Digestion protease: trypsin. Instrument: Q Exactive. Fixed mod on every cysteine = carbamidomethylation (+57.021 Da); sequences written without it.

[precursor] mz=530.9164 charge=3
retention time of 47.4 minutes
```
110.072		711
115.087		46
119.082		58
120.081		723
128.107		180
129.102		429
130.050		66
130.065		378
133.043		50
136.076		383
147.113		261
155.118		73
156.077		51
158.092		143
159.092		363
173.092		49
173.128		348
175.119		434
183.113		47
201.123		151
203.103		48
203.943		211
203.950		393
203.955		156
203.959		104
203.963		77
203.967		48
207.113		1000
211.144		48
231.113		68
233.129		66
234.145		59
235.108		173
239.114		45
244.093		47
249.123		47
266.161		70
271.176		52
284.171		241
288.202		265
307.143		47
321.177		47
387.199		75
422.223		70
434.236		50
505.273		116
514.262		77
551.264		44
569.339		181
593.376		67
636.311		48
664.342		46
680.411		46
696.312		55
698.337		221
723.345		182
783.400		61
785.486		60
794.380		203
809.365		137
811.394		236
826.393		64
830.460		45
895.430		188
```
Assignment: VTWDGHTASMAATSR
Confidence: near certain, 99%
Chemical formula: C66H103N21O23S | Precursor mass error: +1.1 ppm | Share of listed intensity explained: 30% | Bonds covered: 9 of 14 | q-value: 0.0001 | Neutral mass: 1589.727 Da | Residues whose order the peaks leave open: V1-T2, D4-H6, A12-S14
Interpreted peaks: 110.072 = imm(H); 158.092 = y1-NH3; 159.092 = imm(W); 173.128 = a2; 175.119 = y1; 183.113 = b2-H2O; 201.123 = b2; 387.199 = b3; 434.236 = y4; 505.273 = y5; 636.311 = y6; 696.312 = b6; 723.345 = y7; 794.380 = y8; 895.430 = y9